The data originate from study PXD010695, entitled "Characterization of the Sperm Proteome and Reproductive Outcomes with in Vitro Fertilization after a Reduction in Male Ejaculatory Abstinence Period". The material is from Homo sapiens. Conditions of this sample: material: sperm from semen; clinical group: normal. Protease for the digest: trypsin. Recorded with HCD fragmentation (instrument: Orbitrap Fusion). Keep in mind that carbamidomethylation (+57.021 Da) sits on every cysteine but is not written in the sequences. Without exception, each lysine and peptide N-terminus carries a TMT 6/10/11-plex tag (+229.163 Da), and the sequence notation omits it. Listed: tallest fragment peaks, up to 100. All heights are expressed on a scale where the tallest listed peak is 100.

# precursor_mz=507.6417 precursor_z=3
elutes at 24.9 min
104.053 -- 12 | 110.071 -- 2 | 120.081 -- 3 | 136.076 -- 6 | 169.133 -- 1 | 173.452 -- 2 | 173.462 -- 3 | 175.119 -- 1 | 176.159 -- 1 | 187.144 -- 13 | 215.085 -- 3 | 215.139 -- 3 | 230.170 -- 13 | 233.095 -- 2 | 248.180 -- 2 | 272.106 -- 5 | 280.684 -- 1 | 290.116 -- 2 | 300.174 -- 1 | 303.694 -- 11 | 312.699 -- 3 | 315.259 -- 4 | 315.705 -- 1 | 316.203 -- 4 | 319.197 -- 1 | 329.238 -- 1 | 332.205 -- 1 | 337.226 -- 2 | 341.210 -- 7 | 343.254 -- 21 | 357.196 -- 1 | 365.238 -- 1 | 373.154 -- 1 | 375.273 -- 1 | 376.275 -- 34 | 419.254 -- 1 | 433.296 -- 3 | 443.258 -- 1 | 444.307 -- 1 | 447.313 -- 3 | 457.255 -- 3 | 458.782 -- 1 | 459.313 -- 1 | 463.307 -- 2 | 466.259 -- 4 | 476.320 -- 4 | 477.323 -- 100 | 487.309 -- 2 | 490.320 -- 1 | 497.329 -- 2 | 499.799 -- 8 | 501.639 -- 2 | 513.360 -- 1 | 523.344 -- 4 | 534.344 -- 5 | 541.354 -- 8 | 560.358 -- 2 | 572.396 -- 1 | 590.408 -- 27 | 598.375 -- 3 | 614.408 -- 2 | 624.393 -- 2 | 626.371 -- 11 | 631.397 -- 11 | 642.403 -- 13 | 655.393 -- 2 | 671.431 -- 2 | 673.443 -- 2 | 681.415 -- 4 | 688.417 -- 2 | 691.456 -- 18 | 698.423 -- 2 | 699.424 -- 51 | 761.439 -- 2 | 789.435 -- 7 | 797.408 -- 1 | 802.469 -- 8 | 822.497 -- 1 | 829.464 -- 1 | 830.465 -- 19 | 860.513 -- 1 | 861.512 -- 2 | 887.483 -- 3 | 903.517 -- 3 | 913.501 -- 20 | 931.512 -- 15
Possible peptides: {"LPTTGMTITK": "99%"}
Modified residues: only the fixed ones; Error: -1.1 ppm; Matched intensity: 74%; Bonds covered: 8 of 9; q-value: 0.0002; Protein's organism: Homo sapiens; Neutral mass: 1519.903 Da
Marked peaks: y_1 = 376.275; y_2 = 477.323; y_3 = 590.408; y_4 = 691.456; y_5 = 822.497; b_1 = 343.254; b_3 = 541.354; b_4 = 642.403; b_5 = 699.424; b_6 = 830.465; b_7 = 931.512; y_2-H2O = 459.313; y_3-H2O = 572.396; y_4-H2O = 673.443; y_4-H2O++ = 337.226; y_6-H2O = 861.512; b_3-H2O = 523.344; b_4-H2O = 624.393; b_5-H2O = 681.415; b_7-H2O = 913.501; a_1 = 315.259; a_3 = 513.360; a_4 = 614.408; a_5 = 671.431; a_6 = 802.469; a_7 = 903.517; precursor-H2O+++ = 501.639; internal TI-CO = 187.144; internal MT-H2O = 215.085; internal TI = 215.139; internal MT = 233.095; internal TGM-H2O = 272.106; internal TGM = 290.116; Imm-M = 104.053; tag ion = 230.170